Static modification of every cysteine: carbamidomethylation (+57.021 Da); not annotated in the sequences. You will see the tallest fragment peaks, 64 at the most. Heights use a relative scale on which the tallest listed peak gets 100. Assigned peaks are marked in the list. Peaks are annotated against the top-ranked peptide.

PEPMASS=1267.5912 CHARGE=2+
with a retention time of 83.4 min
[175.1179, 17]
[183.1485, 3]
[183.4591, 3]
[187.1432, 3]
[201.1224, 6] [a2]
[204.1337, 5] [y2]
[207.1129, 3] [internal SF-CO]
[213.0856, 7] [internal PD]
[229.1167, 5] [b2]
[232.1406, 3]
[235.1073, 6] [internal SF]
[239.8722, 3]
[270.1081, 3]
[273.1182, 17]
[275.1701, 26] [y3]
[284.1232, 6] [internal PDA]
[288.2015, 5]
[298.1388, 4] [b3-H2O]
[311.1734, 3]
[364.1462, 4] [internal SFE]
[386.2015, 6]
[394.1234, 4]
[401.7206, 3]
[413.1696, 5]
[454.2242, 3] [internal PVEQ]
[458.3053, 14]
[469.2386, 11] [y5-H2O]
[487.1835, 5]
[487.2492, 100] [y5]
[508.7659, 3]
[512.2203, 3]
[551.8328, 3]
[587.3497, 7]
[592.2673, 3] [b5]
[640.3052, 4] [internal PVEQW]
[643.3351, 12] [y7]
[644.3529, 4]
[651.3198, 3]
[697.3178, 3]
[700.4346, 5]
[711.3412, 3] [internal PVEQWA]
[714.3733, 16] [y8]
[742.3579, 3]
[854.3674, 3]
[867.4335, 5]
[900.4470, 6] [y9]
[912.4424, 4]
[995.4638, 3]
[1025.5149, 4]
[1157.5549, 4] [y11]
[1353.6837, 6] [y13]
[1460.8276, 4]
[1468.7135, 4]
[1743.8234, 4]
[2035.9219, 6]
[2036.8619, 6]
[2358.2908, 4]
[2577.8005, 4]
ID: DISFESLSGMNPVEQWAGVPDAGK
Match probability: 0.90
Explained intensity: 57%; Backbone bonds with an ion: 10 of 23; Taxon: Phaeodactylum tricornutum; Neutral mass: 2533.168 Da; Residues whose order the peaks leave open: D1-I2, S3-E5, S6-N11, P12-V13, E14-Q15, G18-V19, P20-D21, G23-K24

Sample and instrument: organism=Phaeodactylum tricornutum. Sample conditions: material: cells. Digested with trypsin. Spectrometer: Q Exactive Plus.